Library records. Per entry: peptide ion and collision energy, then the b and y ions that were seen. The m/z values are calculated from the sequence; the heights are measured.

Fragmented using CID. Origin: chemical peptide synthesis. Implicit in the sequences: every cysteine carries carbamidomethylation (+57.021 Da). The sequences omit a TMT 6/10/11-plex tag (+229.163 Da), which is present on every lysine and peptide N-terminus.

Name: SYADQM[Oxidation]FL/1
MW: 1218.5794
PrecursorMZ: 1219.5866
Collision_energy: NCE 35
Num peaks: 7
480.266 70 b2
551.303 110 b3
666.330 999 b4
794.388 320 b5
903.392 30 y7
941.424 230 b6
1088.492 390 b7

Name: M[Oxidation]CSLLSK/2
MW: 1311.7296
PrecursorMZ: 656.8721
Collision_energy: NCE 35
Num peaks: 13
345.242 30 y4 2+
376.276 639 y1
377.206 350 b1
388.758 70 y5 2+
463.308 999 y2
537.236 140 b2
576.392 839 y3
689.476 330 y4
737.352 370 b4
776.508 579 y5
850.436 420 b5
936.539 929 y6
937.468 669 b6

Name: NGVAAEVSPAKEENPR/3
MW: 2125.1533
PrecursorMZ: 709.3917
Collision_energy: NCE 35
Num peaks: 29
272.172 78 y2
344.213 78 b1
386.215 157 y3
401.235 59 b2
500.303 157 b3
501.283 59 y6 2+
515.257 157 y4
571.340 137 b4
585.327 176 y8 2+
628.843 98 y9 2+
642.377 118 b5
644.300 59 y5
678.378 999 y10 2+
741.938 98 b11 2+
742.899 98 y11 2+
771.420 353 b6
778.418 78 y12 2+
806.459 294 b12 2+
813.936 255 y13 2+
863.470 39 y14 2+
870.488 313 b7
891.981 157 y15 2+
928.002 392 b14 2+
957.520 98 b8
976.528 176 b15 2+
1001.558 20 y6
1054.573 39 b9
1169.648 98 y8
1256.680 59 y9

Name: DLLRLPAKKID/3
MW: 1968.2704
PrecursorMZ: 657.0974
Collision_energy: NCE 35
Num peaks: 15
345.197 285 b1
364.237 143 b4 2+
458.281 143 b2
504.824 143 b7 2+
565.371 500 y6 2+
571.365 143 b3
604.387 928 y3
621.913 285 y7 2+
683.453 71 b8 2+
727.466 143 b4
756.505 214 y9 2+
813.048 999 y10 2+
840.550 428 b5
862.082 214 b9 2+
1129.734 143 y6

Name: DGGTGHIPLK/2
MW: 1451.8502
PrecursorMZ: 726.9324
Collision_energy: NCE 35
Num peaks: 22
345.197 80 b1
376.276 180 y1
402.219 20 b2
434.230 10 b7 2+
447.292 40 y6 2+
459.240 30 b3
482.756 20 b8 2+
489.360 30 y2
539.298 20 b9 2+
554.837 30 y9 2+
560.288 50 b4
586.413 999 y3
617.309 100 b5
699.497 210 y4
754.368 430 b6
836.556 40 y5
867.452 500 b7
893.577 40 y6
994.625 10 y7
1051.646 20 y8
1077.589 50 b9
1108.668 90 y9

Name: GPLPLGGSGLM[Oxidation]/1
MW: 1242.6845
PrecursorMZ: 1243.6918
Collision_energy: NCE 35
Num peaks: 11
384.244 10 b2
497.328 250 b3
594.381 20 b4
707.465 270 b5
747.371 170 y8
764.487 150 b6
821.508 130 b7
908.540 250 b8
957.507 110 y10
965.562 170 b9
1078.646 999 b10

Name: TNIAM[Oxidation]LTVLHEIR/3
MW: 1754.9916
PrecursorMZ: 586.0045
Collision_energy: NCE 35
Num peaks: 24
175.119 62 y1
277.656 187 y4 2+
288.203 562 y2
334.198 125 y5 2+
383.732 62 y6 2+
417.246 250 y3
434.256 125 y7 2+
445.261 250 b2
490.798 187 y8 2+
554.305 999 y4
629.382 562 b4
656.376 62 y11 2+
667.389 812 y5
670.384 125 b10 2+
734.905 624 b11 2+
766.457 562 y6
776.417 500 b5
791.447 312 b12 2+
867.505 437 y7
889.501 125 b6
980.589 187 y8
990.549 62 b7
1089.618 62 b8
1202.702 62 b9

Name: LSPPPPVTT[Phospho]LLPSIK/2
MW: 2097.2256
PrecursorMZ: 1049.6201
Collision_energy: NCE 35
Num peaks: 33
343.254 90 b1
376.276 230 y1
430.286 260 b2
489.360 90 y2
527.339 30 b3
576.392 30 y3
591.341 250 y8 2+
624.392 20 b4
640.875 30 y9 2+
673.445 999 y4
689.401 50 y10 2+
721.445 30 b5
737.928 120 y11 2+
786.529 350 y5
818.497 70 b6
834.981 330 y13 2+
878.497 80 y14 2+
899.613 250 y6
917.566 120 b7
1018.613 180 b8
1080.627 30 y7
1181.674 50 y8
1280.743 20 y9
1312.712 20 b10
1377.796 50 y10
1425.796 310 b11
1474.848 70 y11
1522.848 10 b12
1571.901 110 y12
1609.880 20 b13
1668.954 160 y13
1722.964 60 b14
1755.986 30 y14

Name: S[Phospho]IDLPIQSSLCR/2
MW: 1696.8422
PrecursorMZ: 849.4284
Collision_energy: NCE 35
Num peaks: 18
335.150 20 y2
397.169 70 b1
448.234 30 y3
535.266 50 y4
622.298 90 y5
625.280 440 b3
738.364 400 b4
750.356 120 y6
835.416 30 b5
863.440 30 y7
948.500 60 b6
960.493 779 y8
1073.577 999 y9
1076.559 60 b7
1188.604 140 y10
1301.688 150 y11
1363.707 10 b10
1523.738 20 b11

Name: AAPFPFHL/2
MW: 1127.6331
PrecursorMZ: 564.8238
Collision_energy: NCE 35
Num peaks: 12
269.161 210 y2
301.207 30 b1
372.244 70 b2
416.229 30 y3
469.297 20 b3
499.276 999 b7 2+
513.282 220 y4
616.366 460 b4
713.418 20 b5
757.403 40 y6
828.440 10 y7
860.487 819 b6

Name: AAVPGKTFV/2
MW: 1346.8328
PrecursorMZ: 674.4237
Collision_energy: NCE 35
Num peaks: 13
301.207 180 b1
372.244 100 b2
439.271 40 y6 2+
471.313 819 b3
491.826 150 b6 2+
542.350 250 b7 2+
615.884 450 b8 2+
625.387 500 b5
723.460 30 y4
780.482 50 y5
877.534 999 y6
976.603 20 y7
1047.640 20 y8

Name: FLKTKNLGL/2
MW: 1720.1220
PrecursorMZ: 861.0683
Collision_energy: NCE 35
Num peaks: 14
377.239 90 b1
490.323 60 b2
616.411 110 y7 2+
653.447 300 b5 2+
672.953 180 y8 2+
710.468 999 b6 2+
767.010 819 b7 2+
773.508 250 y5
795.521 749 b8 2+
874.556 140 y6
948.628 40 b4
1231.814 110 y7
1305.886 20 b5
1344.898 120 y8